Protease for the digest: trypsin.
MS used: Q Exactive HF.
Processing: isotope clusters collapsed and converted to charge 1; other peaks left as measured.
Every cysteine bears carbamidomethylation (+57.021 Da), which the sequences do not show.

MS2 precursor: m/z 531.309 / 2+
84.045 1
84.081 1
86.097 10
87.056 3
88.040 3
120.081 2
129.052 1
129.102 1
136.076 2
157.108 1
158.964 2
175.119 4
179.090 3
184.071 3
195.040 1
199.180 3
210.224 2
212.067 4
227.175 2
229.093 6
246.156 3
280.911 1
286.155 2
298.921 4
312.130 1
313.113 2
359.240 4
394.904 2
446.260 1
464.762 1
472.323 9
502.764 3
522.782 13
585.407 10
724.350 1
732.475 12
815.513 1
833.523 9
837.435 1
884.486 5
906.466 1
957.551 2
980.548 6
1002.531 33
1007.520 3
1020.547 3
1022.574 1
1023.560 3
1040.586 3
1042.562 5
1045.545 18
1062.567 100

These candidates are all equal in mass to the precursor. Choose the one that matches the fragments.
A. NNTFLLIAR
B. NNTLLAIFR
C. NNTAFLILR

A fits best.

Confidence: near certain
Ion assignments: 86.097 [Imm-L/I], 87.056 [a_1+], 120.081 [Imm-F], 157.108 [y_1-H2O+], 175.119 [y_1+], 212.067 [b_2-NH3+], 229.093 [b_2+], 246.156 [y_2+], 312.130 [b_3-H2O+], 313.113 [b_3-NH3+], 359.240 [y_3+], 472.323 [y_4+], 585.407 [y_5+], 732.475 [y_6+], 815.513 [y_7-H2O+], 833.523 [y_7+]